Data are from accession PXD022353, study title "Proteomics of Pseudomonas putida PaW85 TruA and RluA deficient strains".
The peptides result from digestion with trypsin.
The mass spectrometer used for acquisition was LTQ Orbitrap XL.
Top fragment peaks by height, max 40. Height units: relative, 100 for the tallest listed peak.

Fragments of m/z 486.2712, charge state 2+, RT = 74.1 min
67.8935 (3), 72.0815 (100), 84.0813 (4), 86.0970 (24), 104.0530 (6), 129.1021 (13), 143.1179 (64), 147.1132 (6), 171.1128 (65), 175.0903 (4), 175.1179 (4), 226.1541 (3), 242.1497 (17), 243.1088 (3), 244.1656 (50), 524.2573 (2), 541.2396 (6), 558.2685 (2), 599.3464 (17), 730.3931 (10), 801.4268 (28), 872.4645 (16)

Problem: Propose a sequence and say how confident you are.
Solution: VAAMNAGIPK
How sure: near certain, 99%
Close rivals: none in contention

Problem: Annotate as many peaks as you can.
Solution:
72.0815 immonium V
84.0813 immonium K-NH3
86.0970 immonium L/I
104.0530 immonium M
129.1021 y(1)-H2O
143.1179 a(2)
147.1132 y(1)
171.1128 b(2)
226.1541 y(2)-H2O
242.1497 b(3)
243.1088 internal NAG
244.1656 y(2)
541.2396 b(6)-NH3
558.2685 b(6)
599.3464 y(6)
730.3931 y(7)
801.4268 y(8)
872.4645 y(9)

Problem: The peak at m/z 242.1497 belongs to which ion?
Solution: Identity of m/z 242.1497: b(3) - the first 3 residues (VAA), charge 1+.

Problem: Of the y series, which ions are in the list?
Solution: y1, y2, y6, y7, y8 and y9.